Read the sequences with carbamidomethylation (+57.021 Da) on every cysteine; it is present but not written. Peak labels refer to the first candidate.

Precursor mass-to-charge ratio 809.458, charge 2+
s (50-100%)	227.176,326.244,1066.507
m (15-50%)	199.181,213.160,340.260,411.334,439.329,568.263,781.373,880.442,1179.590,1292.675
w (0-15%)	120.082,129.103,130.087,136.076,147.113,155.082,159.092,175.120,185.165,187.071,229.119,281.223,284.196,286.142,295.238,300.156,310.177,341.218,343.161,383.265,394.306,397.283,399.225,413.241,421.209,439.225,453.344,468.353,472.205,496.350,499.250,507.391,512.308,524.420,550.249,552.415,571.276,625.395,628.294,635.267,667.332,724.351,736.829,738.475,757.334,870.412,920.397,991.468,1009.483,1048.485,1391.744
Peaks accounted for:
y10: 1066.507
b2: 227.176
b3: 326.244
y11: 1179.590
y7: 781.373
a2: 199.181
b4: 439.329
y12: 1292.675
y8: 880.442
int(LV): 213.160
a4: 411.334
y4: 568.263
y13: 1391.744
y9: 1009.483
y6: 724.351
y2: 310.177
int(LV-CO): 185.165
y3-H2O: 421.209
y1: 147.113
immonium Y: 136.076
y1-H2O: 129.103
y4-H2O: 550.249
int(LLGE): 413.241
y9-H2O: 991.468
int(LGE): 300.156
int(GEV): 286.142
int(LGEV): 399.225
int(VLLG): 383.265
y5: 667.332
int(GEVG): 343.161
y1-NH3: 130.087
int(LLG): 284.196
b7: 738.475
b5: 552.415
int(EV): 229.119
a5: 524.420
int(GE): 187.071
Interpretation: ILVLLGEVGGVEEYK (confidence 99%)
Elemental formula: C75H124N16O23
Intensity explained: 86%
Cleavages seen: 12 of 14
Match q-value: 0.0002
From protein: ATP citrate synthase (acl1, A0A8S8ZNB4)
Protein's organism: Sordaria macrospora
Precursor neutral mass: 1616.901 Da

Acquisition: Source species: Sordaria macrospora. Sample conditions: material: mycelium; medium: Sordaria Westergaard's medium with 50 nM biotin and 40 mg/L arginine; time: 4 days growth; treatment: biotin boost 10 µM, 30 min; extract: biotin affinity purification (Strep-Tactin). The digesting enzyme was trypsin. The spectra were recorded on Q Exactive HF. Fragment peaks have been charge-reduced to 1+ wherever their charge could be determined.